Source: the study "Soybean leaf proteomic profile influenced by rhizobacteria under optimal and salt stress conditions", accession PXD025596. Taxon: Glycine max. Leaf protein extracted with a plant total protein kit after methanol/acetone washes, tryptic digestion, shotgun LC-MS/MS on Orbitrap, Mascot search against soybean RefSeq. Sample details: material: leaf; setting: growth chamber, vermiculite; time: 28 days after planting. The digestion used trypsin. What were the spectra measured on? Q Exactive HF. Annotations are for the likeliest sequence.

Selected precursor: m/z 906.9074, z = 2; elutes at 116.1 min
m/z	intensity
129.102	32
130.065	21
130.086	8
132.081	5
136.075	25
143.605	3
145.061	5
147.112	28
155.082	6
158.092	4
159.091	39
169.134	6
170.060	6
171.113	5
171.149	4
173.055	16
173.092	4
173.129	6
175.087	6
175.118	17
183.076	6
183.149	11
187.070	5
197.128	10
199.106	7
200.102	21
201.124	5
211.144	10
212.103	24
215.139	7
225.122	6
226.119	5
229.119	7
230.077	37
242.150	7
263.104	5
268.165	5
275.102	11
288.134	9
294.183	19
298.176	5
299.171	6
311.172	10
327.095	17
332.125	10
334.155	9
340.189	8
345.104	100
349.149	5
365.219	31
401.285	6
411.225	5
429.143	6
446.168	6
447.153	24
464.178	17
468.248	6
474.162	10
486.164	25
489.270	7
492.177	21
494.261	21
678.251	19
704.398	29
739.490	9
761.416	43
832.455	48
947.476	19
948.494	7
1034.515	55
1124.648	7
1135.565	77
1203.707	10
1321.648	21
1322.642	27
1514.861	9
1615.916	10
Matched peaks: 147.11 -> y1+ +K; 294.18 -> y2+ +F; 365.22 -> y3+ +A; 494.26 -> y4+ +E; 704.40 -> y6+ +PL; 761.42 -> y7+ +G; 832.46 -> y8+ +A; 947.48 -> y9+ +D; 1034.52 -> y10+ +S; 1135.57 -> y11+ +T; 1321.65 -> y12+ +W; 173.06 -> b2+ +DG; 230.08 -> b3+ +G; 345.10 -> b4+ +D; 492.18 -> b5+ +F; 678.25 -> b6+ +W; 129.10 -> y1-H2O+; 130.09 -> y1-NH3+; 327.10 -> b4-H2O+; 474.16 -> b5-H2O+; 145.06 -> a2+; 464.18 -> a5+; 155.08 -> int. GP; 183.15 -> int. PL-CO; 187.07 -> int. DA; 211.14 -> int. PL; 226.12 -> int. AGP; 263.10 -> int. DF; 268.17 -> int. GPL; 288.13 -> int. WT; 334.16 -> int. FW; 340.19 -> int. PLE; 411.23 -> int. PLEA; 159.09 -> immonium W; 1322.64 -> y12+ M+1
Top hit: DGGDFWTSDAGPLEAFK
Est. probability: 99%
Mods: none | Elemental formula: C82H113N19O28 | Bond coverage: 14 of 16 | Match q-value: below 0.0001 | Source protein: Lipoxygenase (lox7, Q42780) | Species: Glycine max | Measured neutral mass: 1811.800 Da | Stretches of unproven order: D1-G2, P12-L13